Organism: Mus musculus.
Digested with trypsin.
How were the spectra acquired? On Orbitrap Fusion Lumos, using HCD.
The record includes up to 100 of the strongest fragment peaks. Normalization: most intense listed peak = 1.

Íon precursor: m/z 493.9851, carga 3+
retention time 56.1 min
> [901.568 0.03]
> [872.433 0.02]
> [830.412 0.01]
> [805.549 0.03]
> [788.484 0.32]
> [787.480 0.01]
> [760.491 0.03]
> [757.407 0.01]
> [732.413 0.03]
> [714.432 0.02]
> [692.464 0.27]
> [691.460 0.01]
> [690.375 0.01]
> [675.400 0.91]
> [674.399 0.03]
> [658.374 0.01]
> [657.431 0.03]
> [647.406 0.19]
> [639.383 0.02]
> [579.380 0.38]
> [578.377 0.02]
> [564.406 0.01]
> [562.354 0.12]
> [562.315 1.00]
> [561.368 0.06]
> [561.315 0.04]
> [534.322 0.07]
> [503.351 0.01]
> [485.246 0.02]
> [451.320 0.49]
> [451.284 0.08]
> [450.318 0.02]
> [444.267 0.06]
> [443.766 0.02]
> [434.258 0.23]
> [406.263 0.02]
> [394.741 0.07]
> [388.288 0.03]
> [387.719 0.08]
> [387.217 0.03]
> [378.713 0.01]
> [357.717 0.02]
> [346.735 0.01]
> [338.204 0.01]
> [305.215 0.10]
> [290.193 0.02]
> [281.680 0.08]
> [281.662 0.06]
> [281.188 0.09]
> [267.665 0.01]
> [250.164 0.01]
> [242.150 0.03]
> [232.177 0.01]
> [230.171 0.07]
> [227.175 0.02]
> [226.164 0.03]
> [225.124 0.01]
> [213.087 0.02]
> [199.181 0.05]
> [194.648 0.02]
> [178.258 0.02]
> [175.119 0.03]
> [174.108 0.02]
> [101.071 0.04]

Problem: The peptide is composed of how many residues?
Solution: It has 7 residues.

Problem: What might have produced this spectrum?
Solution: (tmtpro)-EQILLQK(tmtpro)
Confidence in the match: very strong, 99%
Alternative assignments: nothing close

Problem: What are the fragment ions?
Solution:
451.320,y1+
226.164,y1++
579.380,y2+
290.193,y2++
692.464,y3+
346.735,y3++
805.549,y4+
434.258,b1+
562.315,b2+
675.400,b3+
788.484,b4+
901.568,b5+
561.368,y2-H2O+
562.354,y2-NH3+
281.680,y2-NH3++
658.374,b3-NH3+
406.263,a1+
534.322,a2+
647.406,a3+
760.491,a4+
199.181,int. IL-CO
227.175,int. IL
242.150,int. QI
101.071,immonium Q
305.215,intact tag